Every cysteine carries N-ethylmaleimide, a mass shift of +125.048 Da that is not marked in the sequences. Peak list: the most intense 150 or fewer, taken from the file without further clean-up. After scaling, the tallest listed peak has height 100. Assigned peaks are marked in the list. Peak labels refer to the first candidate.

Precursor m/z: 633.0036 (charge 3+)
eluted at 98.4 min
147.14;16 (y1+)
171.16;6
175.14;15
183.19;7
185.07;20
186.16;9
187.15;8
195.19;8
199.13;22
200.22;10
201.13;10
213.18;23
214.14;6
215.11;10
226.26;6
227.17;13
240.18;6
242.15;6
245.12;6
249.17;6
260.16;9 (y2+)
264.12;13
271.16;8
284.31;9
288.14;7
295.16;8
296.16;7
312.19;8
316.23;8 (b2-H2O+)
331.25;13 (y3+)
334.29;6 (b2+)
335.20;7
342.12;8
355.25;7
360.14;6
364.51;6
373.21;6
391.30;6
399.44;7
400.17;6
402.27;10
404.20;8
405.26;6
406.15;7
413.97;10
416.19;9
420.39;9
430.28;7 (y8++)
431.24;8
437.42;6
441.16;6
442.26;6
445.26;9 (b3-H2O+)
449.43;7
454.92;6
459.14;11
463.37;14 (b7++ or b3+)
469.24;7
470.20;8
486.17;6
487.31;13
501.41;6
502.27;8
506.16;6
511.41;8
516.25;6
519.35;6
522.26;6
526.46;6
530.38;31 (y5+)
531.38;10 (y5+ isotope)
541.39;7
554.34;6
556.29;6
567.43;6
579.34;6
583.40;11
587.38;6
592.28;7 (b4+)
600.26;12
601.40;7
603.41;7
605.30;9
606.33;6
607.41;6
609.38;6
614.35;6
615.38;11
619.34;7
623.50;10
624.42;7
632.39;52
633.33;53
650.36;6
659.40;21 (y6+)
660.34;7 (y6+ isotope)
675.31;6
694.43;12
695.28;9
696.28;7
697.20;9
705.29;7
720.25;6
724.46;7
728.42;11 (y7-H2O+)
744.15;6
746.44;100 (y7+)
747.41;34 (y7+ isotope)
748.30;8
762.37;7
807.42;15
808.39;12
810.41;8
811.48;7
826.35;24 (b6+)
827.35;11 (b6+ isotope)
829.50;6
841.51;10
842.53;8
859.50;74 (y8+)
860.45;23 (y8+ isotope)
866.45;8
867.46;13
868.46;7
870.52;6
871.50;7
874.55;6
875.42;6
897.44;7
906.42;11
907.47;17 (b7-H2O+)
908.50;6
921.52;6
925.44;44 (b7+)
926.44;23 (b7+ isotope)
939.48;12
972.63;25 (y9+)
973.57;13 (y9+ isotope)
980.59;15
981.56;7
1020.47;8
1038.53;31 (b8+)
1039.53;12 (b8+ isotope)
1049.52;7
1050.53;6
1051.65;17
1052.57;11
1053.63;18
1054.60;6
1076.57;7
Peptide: [+42.0106]-YKEEYAVLISEAQAIK (0.90)
Matched intensity: 35%

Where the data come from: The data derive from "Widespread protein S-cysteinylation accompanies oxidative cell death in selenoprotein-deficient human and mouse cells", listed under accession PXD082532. Species in the dataset: Homo sapiens and Mus musculus. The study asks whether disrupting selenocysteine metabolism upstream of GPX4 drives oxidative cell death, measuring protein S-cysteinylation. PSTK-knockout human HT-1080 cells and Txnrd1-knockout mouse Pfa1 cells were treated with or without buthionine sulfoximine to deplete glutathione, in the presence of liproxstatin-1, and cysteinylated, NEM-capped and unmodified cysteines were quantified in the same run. Experimental condition: extract: in-gel tryptic digest. The proteins had been digested by trypsin. Instrument: Orbitrap Fusion Lumos, HCD. Fragments were measured at unit resolution, so match them within 0.5 m/z.